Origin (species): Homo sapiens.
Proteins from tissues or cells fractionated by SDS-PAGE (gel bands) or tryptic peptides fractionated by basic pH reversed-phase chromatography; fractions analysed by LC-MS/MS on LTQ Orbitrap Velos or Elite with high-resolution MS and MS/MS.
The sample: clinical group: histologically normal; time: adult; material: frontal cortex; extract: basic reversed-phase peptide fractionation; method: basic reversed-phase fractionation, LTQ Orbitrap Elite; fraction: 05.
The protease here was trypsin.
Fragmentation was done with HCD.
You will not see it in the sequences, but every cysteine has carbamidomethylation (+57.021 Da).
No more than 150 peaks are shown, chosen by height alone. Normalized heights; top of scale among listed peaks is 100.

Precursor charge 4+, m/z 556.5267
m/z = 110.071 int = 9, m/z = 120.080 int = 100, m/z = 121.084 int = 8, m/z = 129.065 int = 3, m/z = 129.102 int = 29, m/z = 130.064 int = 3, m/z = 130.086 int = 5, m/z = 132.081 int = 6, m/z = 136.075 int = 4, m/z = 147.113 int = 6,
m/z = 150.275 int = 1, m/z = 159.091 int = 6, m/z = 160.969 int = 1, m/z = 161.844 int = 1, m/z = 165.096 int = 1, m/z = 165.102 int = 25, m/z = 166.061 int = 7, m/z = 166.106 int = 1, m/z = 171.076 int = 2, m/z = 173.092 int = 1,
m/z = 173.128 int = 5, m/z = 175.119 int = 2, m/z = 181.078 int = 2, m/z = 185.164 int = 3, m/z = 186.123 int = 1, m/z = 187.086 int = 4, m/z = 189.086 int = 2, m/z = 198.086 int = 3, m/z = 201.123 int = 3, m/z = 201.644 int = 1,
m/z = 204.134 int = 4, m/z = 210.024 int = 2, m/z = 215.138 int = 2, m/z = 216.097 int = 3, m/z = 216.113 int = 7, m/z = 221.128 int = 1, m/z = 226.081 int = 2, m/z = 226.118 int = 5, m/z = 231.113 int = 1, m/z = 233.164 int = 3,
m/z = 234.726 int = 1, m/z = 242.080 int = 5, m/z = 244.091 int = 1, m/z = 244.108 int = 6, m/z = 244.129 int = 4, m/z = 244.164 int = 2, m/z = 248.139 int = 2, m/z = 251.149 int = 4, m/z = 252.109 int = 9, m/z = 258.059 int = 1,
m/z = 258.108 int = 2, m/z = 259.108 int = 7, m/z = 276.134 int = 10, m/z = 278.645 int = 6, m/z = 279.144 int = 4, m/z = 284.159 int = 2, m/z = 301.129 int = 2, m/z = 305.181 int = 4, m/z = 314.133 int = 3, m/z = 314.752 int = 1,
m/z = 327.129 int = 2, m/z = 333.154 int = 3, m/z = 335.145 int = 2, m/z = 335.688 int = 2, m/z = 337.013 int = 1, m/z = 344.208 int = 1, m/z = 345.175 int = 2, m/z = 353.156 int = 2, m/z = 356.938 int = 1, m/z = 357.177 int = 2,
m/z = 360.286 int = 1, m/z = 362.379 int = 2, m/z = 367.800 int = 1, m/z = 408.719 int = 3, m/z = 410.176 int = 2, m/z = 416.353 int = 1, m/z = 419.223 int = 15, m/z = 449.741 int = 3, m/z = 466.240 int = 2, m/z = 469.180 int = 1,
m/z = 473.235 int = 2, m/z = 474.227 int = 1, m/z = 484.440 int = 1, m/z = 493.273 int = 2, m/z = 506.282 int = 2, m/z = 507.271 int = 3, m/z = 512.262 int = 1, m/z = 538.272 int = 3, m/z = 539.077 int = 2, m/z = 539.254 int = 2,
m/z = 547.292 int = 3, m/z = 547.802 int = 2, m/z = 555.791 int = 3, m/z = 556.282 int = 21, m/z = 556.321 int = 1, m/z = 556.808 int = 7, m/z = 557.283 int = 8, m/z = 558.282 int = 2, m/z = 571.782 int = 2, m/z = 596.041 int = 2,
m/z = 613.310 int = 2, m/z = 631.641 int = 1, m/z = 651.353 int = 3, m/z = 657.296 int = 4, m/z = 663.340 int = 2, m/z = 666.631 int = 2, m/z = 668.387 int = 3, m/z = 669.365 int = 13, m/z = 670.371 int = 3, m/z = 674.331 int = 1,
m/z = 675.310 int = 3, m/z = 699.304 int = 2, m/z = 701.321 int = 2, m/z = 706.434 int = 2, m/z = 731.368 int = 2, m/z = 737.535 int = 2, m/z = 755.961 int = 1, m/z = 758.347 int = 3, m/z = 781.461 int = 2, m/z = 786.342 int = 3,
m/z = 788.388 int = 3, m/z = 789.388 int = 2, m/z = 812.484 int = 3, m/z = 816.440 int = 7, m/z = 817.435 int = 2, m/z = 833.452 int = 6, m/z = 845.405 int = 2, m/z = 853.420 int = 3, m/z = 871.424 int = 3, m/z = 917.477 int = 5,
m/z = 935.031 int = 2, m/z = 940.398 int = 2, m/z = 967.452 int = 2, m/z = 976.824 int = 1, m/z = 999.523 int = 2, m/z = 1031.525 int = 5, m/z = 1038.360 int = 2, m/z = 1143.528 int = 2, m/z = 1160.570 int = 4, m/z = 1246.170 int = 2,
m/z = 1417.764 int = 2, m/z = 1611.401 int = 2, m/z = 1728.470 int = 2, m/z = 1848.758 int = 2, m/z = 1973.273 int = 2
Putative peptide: FQGWDKTSLENTFIHNTGK (99%)
Modifications: none | Molecular formula: C100H147N27O31 | Calculated monoisotopic mass: 2222.0756 Da | Mass error: +0.9 ppm | Share of listed intensity explained: 56% | Source protein: Receptor-type tyrosine-protein phosphatase zeta (PTPRZ1, P23471) | Position in protein: 82-100 | Taxon: Homo sapiens | Observed mass: 2222.078 Da | Stretches of unproven order: F1-Q2, W4-K6, T7-L9
Assigned peaks:
| m/z | ion |
|---|---|
| 147.113 | y1+ |
| 204.134 | y2+ |
| 305.181 | y3+ |
| 419.223 | y4+ |
| 278.645 | y5++ |
| 669.365 | y6+ |
| 816.440 | y7+ |
| 408.719 | y7++ |
| 917.477 | y8+ |
| 1031.525 | y9+ |
| 1160.570 | y10+ |
| 731.368 | y13++ |
| 276.134 | b2+ |
| 333.154 | b3+ |
| 129.102 | y1-H2O+ |
| 130.086 | y1-NH3+ |
| 186.123 | y2-H2O+ |
| 538.272 | y5-H2O+ |
| 539.254 | y5-NH3+ |
| 651.353 | y6-H2O+ |
| 571.782 | y10-H2O++ |
| 259.108 | b2-NH3+ |
| 248.139 | a2+ |
| 171.076 | internal TS-H2O |
| 173.128 | internal SL-CO |
| 189.086 | internal TS |
| 198.086 | internal NT-H2O |
| 201.123 | internal SL |
| 216.097 | internal NT |
| 216.113 | internal GW-CO |
| 226.081 | internal EN-H2O |
| 244.091 | internal EN |
| 244.108 | internal GW |
| 244.129 | internal DK |
| 251.149 | internal IH |
| 252.109 | internal HN |
| 335.145 | internal HNT-H2O |
| 345.175 | internal DKT |
| 353.156 | internal HNT |
| 357.177 | internal LEN |
| 410.176 | internal HNTG |
| 466.240 | internal IHNT |
| 512.262 | internal FIHN |
| 110.071 | immonium H |
| 120.080 | immonium F |
| 159.091 | immonium W |
| 121.084 | immonium F isotope |
| 279.144 | y5++ isotope |
| 670.371 | y6+ isotope |